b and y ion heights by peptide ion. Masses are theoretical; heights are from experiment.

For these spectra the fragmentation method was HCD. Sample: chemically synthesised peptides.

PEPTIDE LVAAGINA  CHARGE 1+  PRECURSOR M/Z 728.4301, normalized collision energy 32
204.10 84 y2
213.16 49 b2
284.20 90 b3
317.18 11 y3
355.23 38 b4
374.20 9 y4
412.26 100 b5
445.24 18 y5
516.28 16 y6
525.34 20 b6

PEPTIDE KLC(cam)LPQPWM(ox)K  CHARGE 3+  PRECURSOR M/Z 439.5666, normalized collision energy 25
147.11 2 y1
242.19 2 b2
289.14 19 y4^2
294.15 12 y2
306.68 7 b5^2
370.71 2 b6^2
401.70 4 y6^2
402.22 14 b3
480.23 7 y3
515.30 79 b4
577.28 100 y4
612.35 21 b5
740.41 8 b6
802.39 1 y6

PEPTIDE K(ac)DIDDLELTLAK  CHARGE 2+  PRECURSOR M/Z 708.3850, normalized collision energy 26
147.11 9 y1
218.15 20 y2
286.14 95 b2
331.23 14 y3
399.22 42 b3
432.28 24 y4
514.25 17 b4
543.27 4 b9^2
545.37 17 y5
629.28 13 b5
674.41 26 y6
742.36 7 b6
787.49 22 y7
871.40 11 b7
902.52 34 y8
984.49 6 b8
1017.55 100 y9
1085.54 4 b9
1130.63 90 y10
1198.62 2 b10
1245.66 42 y11
1269.66 2 b11

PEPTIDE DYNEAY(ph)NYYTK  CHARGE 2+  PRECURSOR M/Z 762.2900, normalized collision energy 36
147.11 57 y1
248.16 93 y2
279.10 71 b2
393.14 25 b3
411.22 100 y3
522.18 5 b4
574.29 56 y4
688.33 36 y5
931.36 83 y6
1002.40 77 y7
1131.44 11 y8
1245.48 16 y9

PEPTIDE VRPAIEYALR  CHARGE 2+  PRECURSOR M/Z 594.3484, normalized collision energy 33
175.12 37 y1
256.18 44 b2
288.20 2 y2
333.70 2 b6^2
359.24 2 y3
415.23 3 b7^2
450.75 4 b8^2
466.76 23 y8^2
522.30 16 y4
537.35 3 b5
544.81 4 y9^2
651.35 6 y5
666.39 18 b6
764.43 7 y6
829.46 6 b7
835.47 6 y7
900.49 16 b8
932.52 100 y8
1013.58 13 b9

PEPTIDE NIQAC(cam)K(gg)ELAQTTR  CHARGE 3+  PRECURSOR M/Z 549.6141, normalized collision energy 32
175.12 14 y1
228.13 25 b2
276.17 8 y2
356.19 11 b3
377.21 31 y3
505.27 64 y4
530.79 11 y8^2
576.31 100 y5
610.81 18 y9^2
646.32 28 y10^2
689.39 76 y6
710.35 11 y11^2
766.90 6 y12^2
818.44 59 y7
1060.57 16 y8
1220.61 11 y9

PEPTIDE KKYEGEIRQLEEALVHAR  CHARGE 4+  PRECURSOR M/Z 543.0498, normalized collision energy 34
129.10 98 b2^2
175.12 52 y1
192.11 40 y3^2
241.65 21 y4^2
246.16 33 y2
257.20 11 b2
298.19 10 y5^2
333.71 9 y6^2
368.19 1 b6^2
378.21 2 b9^3
383.21 100 y3
398.23 6 y7^2
420.26 3 b3
458.92 5 b11^3
462.75 1 y8^2
478.94 8 y12^3
482.28 80 y4
501.93 5 b12^3
502.78 2 b8^2
519.29 2 y9^2
540.97 2 y14^3
566.81 7 b9^2
583.98 2 y15^3
595.37 30 y5
606.32 2 b5
623.35 10 b10^2
638.33 10 y16^3
661.37 3 y11^2
666.40 16 y6
681.03 21 y17^3
687.87 22 b11^2
717.91 9 y12^2
735.37 6 b6
752.39 31 b12^2
782.43 2 y13^2
787.91 48 b13^2
795.45 9 y7
810.94 31 y14^2
844.45 18 b14^2
875.47 22 y15^2
893.99 2 b15^2
924.49 3 y8
957.00 14 y16^2

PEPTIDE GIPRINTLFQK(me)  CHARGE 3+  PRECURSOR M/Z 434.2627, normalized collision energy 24
171.11 4 b2
436.26 6 y3
549.34 1 y4
565.84 100 y9^2

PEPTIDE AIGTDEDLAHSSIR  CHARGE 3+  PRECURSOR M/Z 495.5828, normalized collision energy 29
175.12 9 y1
185.13 24 b2
300.17 2 y5^2
375.24 3 y3
392.23 6 y7^2
449.74 5 y8^2
462.27 13 y4
514.26 7 y9^2
571.78 14 y10^2
599.33 19 y5
622.30 11 y11^2
650.81 100 y12^2
670.36 24 y6
783.45 10 y7
898.47 10 y8
1027.52 5 y9
1142.54 3 y10

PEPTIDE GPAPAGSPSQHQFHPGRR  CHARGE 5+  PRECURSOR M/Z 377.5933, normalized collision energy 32
130.09 11 y3^3
155.08 45 b2
175.12 73 y1
226.12 54 b3
243.15 50 y4^2
311.68 8 y5^2
323.17 34 b4
345.52 18 y8^3
385.21 16 y6^2
394.21 14 b5
417.21 21 y10^3
449.24 43 y7^2
449.57 35 y11^3
451.23 44 b6
485.29 45 y4
517.77 68 y8^2
581.80 23 y9^2
622.35 3 y5
625.32 100 y10^2
673.84 23 y11^2
769.42 4 y6

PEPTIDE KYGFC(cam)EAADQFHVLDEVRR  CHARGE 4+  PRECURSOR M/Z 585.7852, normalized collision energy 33
175.12 55 y1
215.65 84 y3^2
280.17 51 y4^2
292.17 16 b2
328.65 7 b5^2
331.22 1 y2
337.68 5 y5^2
341.86 30 y8^3
349.19 5 b3
390.88 8 y9^3
393.17 7 b6^2
394.22 22 y6^2
428.69 7 b7^2
430.29 7 y3
433.57 5 y10^3
443.76 50 y7^2
471.91 16 y11^3
495.59 15 y12^3
496.26 27 b4
512.29 100 y8^2
519.27 11 y13^3
521.72 3 b9^2
559.33 26 y4
615.63 14 y15^3
649.85 74 y10^2
656.29 19 b5
664.65 1 y16^3
674.36 5 y5
683.66 3 y17^3
707.37 78 y11^2
722.67 1 b18^3
727.81 5 b12^2
738.01 4 y18^3
742.88 85 y12^2
777.35 1 b13^2
778.40 78 y13^2
785.33 28 b6
842.92 42 y14^2
856.37 18 b7
886.51 3 y7
891.40 5 b15^2
922.94 35 y15^2
927.40 8 b8
955.92 3 b16^2
996.47 4 y16^2
1024.98 8 y17^2
1042.43 9 b9
1170.49 3 b10
1317.56 3 b11

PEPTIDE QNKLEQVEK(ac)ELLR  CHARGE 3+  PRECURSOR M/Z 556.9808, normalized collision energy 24
175.12 17 y1
243.11 3 b2
288.20 21 y2
350.72 23 y5^2
371.20 20 b3
401.29 24 y3
415.24 20 y6^2
420.73 15 b7^2
464.78 17 y7^2
484.29 1 b4
485.25 11 b8^2
528.81 6 y8^2
530.33 64 y4
570.31 8 b9^2
613.33 10 b5
634.83 9 b10^2
649.87 3 y10^2
691.37 6 b11^2
700.44 84 y5
713.92 17 y11^2
741.39 18 b6
747.91 1 b12^2
770.94 17 y12^2
829.48 100 y6
840.46 8 b7
928.55 28 y7
969.50 15 b8
1056.60 2 y8

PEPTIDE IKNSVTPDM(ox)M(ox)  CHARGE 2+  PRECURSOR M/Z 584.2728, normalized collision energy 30
166.05 19 y1
242.19 10 b2
313.09 17 y2
356.23 5 b3
428.12 9 y3
443.26 3 b4
525.17 100 y4
542.33 17 b5
626.22 40 y5
643.38 27 b6
855.46 5 b8
926.36 2 y8
1002.49 4 b9
1054.45 3 y9

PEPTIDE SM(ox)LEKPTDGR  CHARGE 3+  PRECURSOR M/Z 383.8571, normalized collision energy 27
175.12 1 y1
232.14 33 y2
235.07 25 b2
273.14 21 y5^2
337.19 31 y6^2
347.17 13 y3
348.16 4 b3
401.71 9 y7^2
402.20 4 b7^2
448.22 16 y4
458.25 47 y8^2
477.20 2 b4
531.77 10 y9^2
545.27 100 y5
673.36 15 y6
802.41 4 y7
803.40 2 b7